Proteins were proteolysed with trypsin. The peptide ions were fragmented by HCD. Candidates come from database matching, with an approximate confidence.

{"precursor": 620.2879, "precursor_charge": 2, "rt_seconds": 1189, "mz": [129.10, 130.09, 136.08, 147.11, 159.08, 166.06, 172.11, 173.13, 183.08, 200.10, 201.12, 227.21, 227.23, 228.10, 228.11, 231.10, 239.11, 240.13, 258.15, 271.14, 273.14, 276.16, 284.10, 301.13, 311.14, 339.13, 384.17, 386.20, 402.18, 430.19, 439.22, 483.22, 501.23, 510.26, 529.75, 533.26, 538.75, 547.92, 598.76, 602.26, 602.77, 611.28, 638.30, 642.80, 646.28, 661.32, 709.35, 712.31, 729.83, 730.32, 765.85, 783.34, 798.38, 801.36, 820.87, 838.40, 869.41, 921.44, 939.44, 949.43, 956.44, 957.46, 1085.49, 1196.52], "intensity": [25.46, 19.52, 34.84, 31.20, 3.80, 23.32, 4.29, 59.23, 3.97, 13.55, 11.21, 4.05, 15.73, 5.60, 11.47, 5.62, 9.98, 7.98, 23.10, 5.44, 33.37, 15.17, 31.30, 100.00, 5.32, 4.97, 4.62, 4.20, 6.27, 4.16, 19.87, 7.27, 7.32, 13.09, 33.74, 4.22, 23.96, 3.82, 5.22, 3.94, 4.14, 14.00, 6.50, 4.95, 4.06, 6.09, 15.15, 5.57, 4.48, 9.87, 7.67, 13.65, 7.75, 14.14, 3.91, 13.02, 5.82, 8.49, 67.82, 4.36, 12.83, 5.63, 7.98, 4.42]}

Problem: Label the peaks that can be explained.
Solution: 147.11: y1+ +K; 276.16: y2+ +E; 439.22: y3+ +Y; 510.26: y4+ +A; 709.35: y6+ +AQ; 838.40: y7+ +E; 939.44: y8+ +T; 538.75: y9++ +H; 301.13: b2+ +YH; 402.18: b3+ +T; 602.26: b5+ +EA; 730.32: b6+ +Q; 801.36: b7+ +A; 129.10: y1-H2O+; 130.09: y1-NH3+; 258.15: y2-H2O+; 921.44: y8-H2O+; 529.75: y9-H2O++; 384.17: b3-H2O+; 712.31: b6-H2O+; 783.34: b7-H2O+; 273.14: a2+; 611.28: prec-H2O++; 172.11: AQ-CO internal; 200.10: AQ internal; 231.10: TE internal; 239.11: HT internal; 271.14: AQA internal; 430.19: TEAQ internal; 136.08: Imm-Y

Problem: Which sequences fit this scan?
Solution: YHTEAQAYEK
How sure: confident

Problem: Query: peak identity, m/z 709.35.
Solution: m/z 709.35 represents y6+, namely the last 6 residues (AQAYEK), charge 1+.

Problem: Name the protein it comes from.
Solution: Nuclear pore complex protein Nup155 (nup155, Q7ZW07), residues 766 to 775.